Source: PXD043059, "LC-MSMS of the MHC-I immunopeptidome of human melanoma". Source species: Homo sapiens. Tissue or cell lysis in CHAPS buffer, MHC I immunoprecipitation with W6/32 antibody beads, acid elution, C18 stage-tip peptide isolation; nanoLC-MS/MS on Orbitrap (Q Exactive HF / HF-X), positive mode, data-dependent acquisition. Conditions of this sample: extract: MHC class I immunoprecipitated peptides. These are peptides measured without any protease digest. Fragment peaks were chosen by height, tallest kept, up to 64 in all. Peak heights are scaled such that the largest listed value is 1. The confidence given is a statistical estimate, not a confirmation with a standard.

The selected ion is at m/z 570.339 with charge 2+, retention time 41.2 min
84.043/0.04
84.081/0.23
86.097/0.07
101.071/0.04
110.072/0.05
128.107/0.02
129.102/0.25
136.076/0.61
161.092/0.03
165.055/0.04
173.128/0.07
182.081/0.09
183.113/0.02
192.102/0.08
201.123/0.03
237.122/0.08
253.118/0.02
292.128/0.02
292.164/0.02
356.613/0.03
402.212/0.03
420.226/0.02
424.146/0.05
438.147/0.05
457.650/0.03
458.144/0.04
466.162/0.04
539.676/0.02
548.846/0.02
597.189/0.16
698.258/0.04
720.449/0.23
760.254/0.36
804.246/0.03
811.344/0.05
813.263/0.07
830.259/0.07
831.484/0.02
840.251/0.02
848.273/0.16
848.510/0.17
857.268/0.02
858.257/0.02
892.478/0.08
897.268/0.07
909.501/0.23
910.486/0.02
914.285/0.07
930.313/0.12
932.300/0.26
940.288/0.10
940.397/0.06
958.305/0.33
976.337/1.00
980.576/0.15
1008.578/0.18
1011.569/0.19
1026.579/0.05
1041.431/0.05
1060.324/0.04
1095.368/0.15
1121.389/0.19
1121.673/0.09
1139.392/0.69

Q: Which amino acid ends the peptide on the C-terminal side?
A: Leucine or isoleucine, L/I.

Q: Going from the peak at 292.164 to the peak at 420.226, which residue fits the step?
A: Observed difference: 128.062. Matching residue: glutamine (Q). Residue mass: 128.059.

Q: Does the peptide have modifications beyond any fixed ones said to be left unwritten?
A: No modification to report.

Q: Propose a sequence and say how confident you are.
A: KYQPRVHVI [near certain]

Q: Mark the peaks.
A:
136.076	Imm-Y
84.081	Imm-K-17
909.501	b7
720.449	y6
1011.569	y8
1008.578	b8
848.510	y7
980.576	a8
892.478	b7-17
86.097	Imm-L/I
110.072	Imm-H
84.043	Imm-Q-17
101.071	Imm-Q
402.212	b3-18
292.164	b2
420.226	b3
831.484	y7-17

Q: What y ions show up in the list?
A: y6, y7 and y8.

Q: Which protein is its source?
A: T-box transcription factor TBX15 (TBX15, Q96SF7), residues 239 to 247 (shared; other genes: 1).